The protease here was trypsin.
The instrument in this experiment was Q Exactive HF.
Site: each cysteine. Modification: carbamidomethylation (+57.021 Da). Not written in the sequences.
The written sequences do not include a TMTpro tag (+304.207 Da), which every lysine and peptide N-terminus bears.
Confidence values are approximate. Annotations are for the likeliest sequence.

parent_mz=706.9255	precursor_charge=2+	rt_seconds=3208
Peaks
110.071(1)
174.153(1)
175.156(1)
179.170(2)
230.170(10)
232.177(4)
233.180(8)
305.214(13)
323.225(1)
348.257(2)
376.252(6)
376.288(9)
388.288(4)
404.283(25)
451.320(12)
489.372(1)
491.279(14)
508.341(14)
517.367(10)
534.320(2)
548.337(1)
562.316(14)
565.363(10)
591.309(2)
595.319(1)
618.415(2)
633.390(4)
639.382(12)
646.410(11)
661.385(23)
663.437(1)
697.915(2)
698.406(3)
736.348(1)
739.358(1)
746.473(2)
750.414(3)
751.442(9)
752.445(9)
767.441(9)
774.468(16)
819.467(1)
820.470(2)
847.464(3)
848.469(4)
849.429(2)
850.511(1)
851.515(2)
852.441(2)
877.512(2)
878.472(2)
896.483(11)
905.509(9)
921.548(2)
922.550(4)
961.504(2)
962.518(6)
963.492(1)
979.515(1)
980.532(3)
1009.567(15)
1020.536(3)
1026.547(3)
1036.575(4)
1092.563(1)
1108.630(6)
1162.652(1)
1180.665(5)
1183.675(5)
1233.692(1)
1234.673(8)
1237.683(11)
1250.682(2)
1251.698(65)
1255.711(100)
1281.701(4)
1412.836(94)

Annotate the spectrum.
451.320: y1 | 508.341: y2 | 639.382: y3 | 767.441: y4 | 896.483: y5 | 1009.567: y6 | 404.283: b1 | 517.367: b2 | 646.410: b3 | 774.468: b4 | 905.509: b5 | 750.414: y4-NH3 | 878.472: y5-H2O | 376.288: a1 | 489.372: a2 | 618.415: a3 | 746.473: a4 | 877.512: a5 | 697.915: precursor-H2O^2 | 698.406: precursor-NH3^2 | 1412.836: precursor | 305.214: tag ion

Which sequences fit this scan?
VIEQMGK
Posterior probability: 0.99

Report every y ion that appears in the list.
y1, y2, y3, y4, y5 and y6.